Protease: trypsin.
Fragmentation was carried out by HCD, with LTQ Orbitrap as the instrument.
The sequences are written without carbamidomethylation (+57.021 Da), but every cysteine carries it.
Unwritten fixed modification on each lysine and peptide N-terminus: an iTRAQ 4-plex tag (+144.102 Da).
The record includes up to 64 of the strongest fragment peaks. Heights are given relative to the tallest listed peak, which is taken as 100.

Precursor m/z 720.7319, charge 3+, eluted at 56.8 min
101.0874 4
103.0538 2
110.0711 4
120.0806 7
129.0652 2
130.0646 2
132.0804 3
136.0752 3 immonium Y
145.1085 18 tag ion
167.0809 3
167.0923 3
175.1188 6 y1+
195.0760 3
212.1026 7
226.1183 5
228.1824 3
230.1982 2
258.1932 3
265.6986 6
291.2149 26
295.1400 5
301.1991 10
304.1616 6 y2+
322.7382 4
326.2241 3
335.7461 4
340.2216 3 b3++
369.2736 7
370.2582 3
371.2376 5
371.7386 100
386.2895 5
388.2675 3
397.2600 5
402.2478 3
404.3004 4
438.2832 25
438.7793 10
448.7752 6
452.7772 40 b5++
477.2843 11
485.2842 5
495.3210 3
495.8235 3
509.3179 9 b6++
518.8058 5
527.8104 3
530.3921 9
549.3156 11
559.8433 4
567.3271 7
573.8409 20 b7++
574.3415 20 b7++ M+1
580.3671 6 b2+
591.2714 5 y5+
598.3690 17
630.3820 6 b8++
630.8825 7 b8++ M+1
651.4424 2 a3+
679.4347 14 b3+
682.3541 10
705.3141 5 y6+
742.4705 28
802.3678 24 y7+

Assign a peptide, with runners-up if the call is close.
YKVPQLEIVPNSAEER [confident, 99%]

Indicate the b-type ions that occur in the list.
b2, b3, b5, b6, b7 and b8.

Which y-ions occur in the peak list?
y1, y2, y5, y6 and y7.